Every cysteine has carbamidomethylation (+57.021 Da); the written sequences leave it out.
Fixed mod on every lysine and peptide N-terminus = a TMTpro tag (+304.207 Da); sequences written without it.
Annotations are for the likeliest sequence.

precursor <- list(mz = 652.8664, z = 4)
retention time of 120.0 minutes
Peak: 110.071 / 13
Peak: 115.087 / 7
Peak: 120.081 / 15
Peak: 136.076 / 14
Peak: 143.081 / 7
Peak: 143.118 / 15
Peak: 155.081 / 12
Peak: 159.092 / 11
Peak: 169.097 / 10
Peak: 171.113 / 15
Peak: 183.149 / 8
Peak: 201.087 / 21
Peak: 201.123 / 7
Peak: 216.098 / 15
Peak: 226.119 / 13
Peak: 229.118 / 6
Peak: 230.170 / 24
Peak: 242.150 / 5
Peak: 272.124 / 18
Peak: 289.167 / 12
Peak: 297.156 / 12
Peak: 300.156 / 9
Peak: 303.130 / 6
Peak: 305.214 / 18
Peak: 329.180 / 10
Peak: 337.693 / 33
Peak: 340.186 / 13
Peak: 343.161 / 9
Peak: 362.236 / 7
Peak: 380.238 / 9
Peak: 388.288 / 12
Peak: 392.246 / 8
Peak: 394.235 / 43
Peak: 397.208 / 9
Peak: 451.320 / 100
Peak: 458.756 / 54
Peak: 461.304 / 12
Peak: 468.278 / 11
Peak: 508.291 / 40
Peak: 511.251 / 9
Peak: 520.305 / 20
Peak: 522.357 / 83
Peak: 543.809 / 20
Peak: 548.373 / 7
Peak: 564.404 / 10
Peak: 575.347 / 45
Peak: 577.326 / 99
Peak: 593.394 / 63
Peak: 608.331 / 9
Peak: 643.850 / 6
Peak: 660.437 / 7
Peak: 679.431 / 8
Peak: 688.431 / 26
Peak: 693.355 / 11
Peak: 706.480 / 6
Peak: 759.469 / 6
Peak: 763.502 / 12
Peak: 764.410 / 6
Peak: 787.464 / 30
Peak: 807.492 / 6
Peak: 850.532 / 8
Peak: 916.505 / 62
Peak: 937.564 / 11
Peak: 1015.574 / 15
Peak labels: {"y1": 451.320, "b3": 577.326, "y2": 522.357, "y3": 593.394, "b6": 916.505, "b5": 787.464, "AE internal": 201.087, "b2": 520.305, "whole tag": 305.214, "AEA internal": 272.124, "VA internal": 171.113, "SQ internal": 216.098, "b7": 1015.574, "VA-CO internal": 143.118, "PLE internal": 340.186, "GP internal": 155.081, "y5": 763.502, "y7": 937.564, "AAVS internal": 329.180, "EVA internal": 300.156, "AEAA internal": 343.161, "GPLE internal": 397.208, "b1": 392.246, "y6": 850.532, "AA internal": 143.081, "AA-CO internal": 115.087, "EV-CO internal": 201.123, "y4": 706.480, "a5": 759.469, "SQS internal": 303.130, "EV internal": 229.118, "AAV internal": 242.150}
Best candidate: SQGPLEVAEAAVSQSSGLAAK [confident]
Formula: C100[13C]14H192N26[15N]4O38; Calculated monoisotopic mass: 2607.4365 Da; Source protein: Core histone macro-H2A.2 (MACROH2A2, Q9P0M6); Taxon: Homo sapiens; Order not shown by the fragments: P4-L5, A8-Q14

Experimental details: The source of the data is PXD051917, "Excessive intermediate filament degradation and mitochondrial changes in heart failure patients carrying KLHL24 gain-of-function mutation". Sampled organism(s): Homo sapiens. Enzyme: trypsin. Instrument: Orbitrap Exploris 480, HCD.